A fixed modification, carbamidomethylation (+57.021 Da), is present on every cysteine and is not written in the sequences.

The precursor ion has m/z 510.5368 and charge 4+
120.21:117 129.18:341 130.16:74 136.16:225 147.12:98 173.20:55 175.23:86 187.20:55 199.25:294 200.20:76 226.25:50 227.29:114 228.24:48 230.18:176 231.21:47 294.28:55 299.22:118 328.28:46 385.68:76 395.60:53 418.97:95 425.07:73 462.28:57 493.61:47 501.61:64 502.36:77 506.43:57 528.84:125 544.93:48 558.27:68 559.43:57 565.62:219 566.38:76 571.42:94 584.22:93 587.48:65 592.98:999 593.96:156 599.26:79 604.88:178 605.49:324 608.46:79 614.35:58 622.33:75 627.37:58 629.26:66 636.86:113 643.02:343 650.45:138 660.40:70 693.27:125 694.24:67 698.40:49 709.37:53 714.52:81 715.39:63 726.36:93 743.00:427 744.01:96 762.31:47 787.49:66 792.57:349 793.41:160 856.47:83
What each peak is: 175.23 is y1 +R; 614.35 is y5; 592.98 is y10++; 650.45 is y11++ +D; 714.52 is y12++ +K; 743.00 is y13++ +G; 792.57 is y14++ +V; 528.84 is y14+++; 856.47 is y15++ +Q; 571.42 is y15+++; 605.49 is y16+++ +T; 643.02 is y17+++ +L; 227.29 is b2 +IL; 328.28 is b3 +T; 199.25 is a2
What it could be: {"ILTQVGKDPTTDRPTQLR": "99%"}
Modified residues: none; Molecular formula: C87H151N27O29; Calculated mass: 2038.1171 Da; Error: +0.5 ppm; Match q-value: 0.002; Protein: Another transcription unit protein (Atu, Q94546); Protein positions: 542-559; Taxon: Drosophila melanogaster; Neutral mass: 2038.118 Da; Order taken from the database: P9-R13, P14-L17

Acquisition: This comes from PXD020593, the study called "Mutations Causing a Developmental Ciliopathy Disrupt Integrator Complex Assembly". The study covers Drosophila melanogaster and Homo sapiens. Conditions of this sample: strain: S2. The sample was digested using trypsin. Which instrument? Orbitrap Fusion. Fragments were measured at unit resolution, so match them within 0.5 m/z.